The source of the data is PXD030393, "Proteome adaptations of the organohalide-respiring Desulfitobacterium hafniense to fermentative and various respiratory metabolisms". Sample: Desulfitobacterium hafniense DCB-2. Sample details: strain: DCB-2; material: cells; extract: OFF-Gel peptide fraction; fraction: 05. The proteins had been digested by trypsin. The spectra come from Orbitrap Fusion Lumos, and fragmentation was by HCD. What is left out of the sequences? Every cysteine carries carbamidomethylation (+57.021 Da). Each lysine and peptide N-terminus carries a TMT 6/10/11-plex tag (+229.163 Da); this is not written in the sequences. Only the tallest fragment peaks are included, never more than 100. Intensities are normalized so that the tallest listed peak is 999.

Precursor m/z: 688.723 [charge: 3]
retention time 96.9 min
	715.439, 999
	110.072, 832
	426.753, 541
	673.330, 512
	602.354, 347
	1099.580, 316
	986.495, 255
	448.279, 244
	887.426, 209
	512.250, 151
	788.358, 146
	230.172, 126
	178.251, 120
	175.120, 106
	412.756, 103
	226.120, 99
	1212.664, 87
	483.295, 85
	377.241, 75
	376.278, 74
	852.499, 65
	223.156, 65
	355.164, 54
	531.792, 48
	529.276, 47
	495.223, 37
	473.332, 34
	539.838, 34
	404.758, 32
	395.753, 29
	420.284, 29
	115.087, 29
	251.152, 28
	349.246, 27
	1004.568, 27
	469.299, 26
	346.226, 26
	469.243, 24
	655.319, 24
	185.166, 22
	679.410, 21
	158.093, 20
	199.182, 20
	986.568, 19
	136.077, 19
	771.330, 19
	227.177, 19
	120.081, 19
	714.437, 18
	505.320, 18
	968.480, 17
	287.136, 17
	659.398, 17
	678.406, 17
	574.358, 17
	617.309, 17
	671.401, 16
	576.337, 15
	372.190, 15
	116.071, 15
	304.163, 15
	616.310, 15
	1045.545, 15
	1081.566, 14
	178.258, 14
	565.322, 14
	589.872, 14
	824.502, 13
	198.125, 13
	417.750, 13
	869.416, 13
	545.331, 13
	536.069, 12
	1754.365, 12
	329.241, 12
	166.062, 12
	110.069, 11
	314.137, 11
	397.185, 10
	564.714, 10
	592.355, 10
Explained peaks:
- imm. H, 110.072
- imm. F, 120.081
- y1-NH3, 158.093
- y1, 175.120
- int. PQ-CO, 198.125
- int. IL-CO, 199.182
- int. LH-CO, 223.156
- int. PQ, 226.120
- int. IL, 227.177
- intact tag, 230.172
- int. LH, 251.152
- y2-NH3, 287.136
- y2, 304.163
- a1, 349.246
- int. PQE, 355.164
- b1, 377.241
- b6-H2O 2+, 417.750
- a2, 420.284
- b6 2+, 426.753
- b2, 448.279
- b7 2+, 483.295
- y4-NH3, 512.250
- y4, 529.276
- b8 2+, 539.838
- b3, 545.331
- a4, 574.358
- b4, 602.354
- y5, 616.310
- y6-H2O, 655.319
- y6, 673.330
- b5, 715.439
- y7-NH3, 771.330
- y7, 788.358
- a6, 824.502
- b6, 852.499
- y8-H2O, 869.416
- y8, 887.426
- y9-H2O, 968.480
- y9, 986.495
- y10-H2O, 1081.566
- y10, 1099.580
- y11, 1212.664
Putative peptide: FAPGLHILVVDGSPQER
Reliability: 99%
Other candidates: none close
Molecular formula: C91[13C]4H151N24[15N]O26
Calculated mass: 2063.1367 Da
Bonds covered: 15 of 16
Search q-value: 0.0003
Source protein: Non-specific serine/threonine protein kinase (Dhaf_2499, B8FUB3)
Protein's organism: Desulfitobacterium hafniense